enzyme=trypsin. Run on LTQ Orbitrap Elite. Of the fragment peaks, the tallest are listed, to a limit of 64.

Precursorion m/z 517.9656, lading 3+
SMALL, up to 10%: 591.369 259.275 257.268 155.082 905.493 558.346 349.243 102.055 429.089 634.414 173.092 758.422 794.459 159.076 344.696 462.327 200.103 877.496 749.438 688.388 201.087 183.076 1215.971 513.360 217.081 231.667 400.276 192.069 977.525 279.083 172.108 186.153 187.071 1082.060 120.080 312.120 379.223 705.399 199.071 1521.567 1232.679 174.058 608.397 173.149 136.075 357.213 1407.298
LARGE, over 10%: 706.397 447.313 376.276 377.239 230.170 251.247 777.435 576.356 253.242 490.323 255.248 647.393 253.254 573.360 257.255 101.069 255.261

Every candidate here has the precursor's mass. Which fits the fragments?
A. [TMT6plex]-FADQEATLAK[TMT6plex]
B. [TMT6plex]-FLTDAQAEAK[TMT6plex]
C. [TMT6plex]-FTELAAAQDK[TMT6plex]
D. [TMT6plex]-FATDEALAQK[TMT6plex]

B, [TMT6plex]-FLTDAQAEAK[TMT6plex]. Count of matched b and y ions: 3 for A, 10 for B, 2 for C and 3 for D.

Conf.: 99%
Fragment matches: 101.069: Q immonium | 102.055: E immonium | 120.080: F immonium | 159.076: int(DA-CO) | 172.108: int(AQ-CO) | 173.092: int(AE-CO) | 183.076: int(AE-H2O) | 187.071: int(DA) | 199.071: int(TD-H2O) | 200.103: int(AQ) | 201.087: int(AE) | 217.081: int(TD) | 230.170: tag ion | 349.243: a1 | 376.276: y1 | 377.239: b1 | 379.223: y5-H2O(2+) | 447.313: y2 | 462.327: a2 | 490.323: b2 | 558.346: y3-H2O | 573.360: b3-H2O | 576.356: y3 | 591.369: b3 | 647.393: y4 | 688.388: b4-H2O | 706.397: b4 | 749.438: a5 | 758.422: y5-NH3 | 777.435: b5 | 877.496: a6 | 905.493: b6